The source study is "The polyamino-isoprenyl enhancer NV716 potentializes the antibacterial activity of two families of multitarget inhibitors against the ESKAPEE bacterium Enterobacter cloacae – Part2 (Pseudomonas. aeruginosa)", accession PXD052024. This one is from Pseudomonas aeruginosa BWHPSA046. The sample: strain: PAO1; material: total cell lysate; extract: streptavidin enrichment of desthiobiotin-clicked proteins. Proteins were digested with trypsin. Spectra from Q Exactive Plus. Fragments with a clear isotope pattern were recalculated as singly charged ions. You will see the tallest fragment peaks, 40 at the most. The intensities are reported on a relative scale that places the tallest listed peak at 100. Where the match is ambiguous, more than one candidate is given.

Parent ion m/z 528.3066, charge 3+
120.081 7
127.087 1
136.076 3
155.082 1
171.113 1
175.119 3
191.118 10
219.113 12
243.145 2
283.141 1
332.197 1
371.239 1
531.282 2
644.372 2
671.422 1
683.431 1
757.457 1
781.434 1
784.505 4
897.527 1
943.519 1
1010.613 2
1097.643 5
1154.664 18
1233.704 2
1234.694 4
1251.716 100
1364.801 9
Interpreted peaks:
* 120.08 = imm F
* 127.09 = internal PG-CO
* 155.08 = internal PG
* 175.12 = y1
* 191.12 = a2
* 219.11 = b2
* 332.20 = b3
* 371.24 = y3
* 781.43 = y6-NH3
* 897.53 = y7
* 1010.61 = y8
* 1097.64 = y9
* 1154.66 = y10
* 1233.70 = y11-H2O
* 1234.69 = y11-NH3
* 1251.72 = y11
* 1364.80 = y12
Peptide matches: {"AFLPGSLVD(+57.02)VRPVR": 0.45, "another sequence or form": 0.55}
Neutral mass: 1581.898 Da